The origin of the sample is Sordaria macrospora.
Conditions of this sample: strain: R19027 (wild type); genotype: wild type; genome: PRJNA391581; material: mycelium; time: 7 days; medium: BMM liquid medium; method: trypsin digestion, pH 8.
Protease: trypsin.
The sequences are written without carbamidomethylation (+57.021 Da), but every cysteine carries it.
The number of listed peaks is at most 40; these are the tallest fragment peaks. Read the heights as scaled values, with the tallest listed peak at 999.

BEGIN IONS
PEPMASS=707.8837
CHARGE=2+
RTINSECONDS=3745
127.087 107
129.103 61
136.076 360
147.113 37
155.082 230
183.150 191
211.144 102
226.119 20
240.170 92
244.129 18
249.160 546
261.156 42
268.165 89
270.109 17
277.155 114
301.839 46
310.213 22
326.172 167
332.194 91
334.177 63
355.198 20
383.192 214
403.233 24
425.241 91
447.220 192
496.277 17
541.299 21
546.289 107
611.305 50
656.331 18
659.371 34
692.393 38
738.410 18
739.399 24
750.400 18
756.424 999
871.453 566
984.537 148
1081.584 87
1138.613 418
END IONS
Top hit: LYGPIDPLVDANK (prob. 99%)
Modifications: none; Theoretical neutral mass: 1413.7504 Da; Explained intensity: 94%; Bonds covered: 11 of 12; Protein: Presequence protease, mitochondrial (SMACR_03968, A0A8S9A362); Location: 299-311; Residues whose order the peaks leave open: L1-Y2
Peak labels: 127.087 -> internal GP-CO, 129.103 -> y1-H2O, 136.076 -> imm(Y), 147.113 -> y1, 155.082 -> internal GP, 183.150 -> internal PI-CO, 211.144 -> internal PI, 244.129 -> y2-NH3, 249.160 -> a2, 261.156 -> y2, 268.165 -> internal GPI, 277.155 -> b2, 310.213 -> internal PLV, 326.172 -> internal PID, 332.194 -> y3, 334.177 -> b3, 383.192 -> internal GPID, 425.241 -> internal DPLV, 447.220 -> y4, 496.277 -> internal PLVDA, 541.299 -> y10^2+, 546.289 -> y5, 659.371 -> y6, 738.410 -> y7-H2O, 739.399 -> y7-NH3, 756.424 -> y7, 871.453 -> y8, 984.537 -> y9, 1081.584 -> y10, 1138.613 -> y11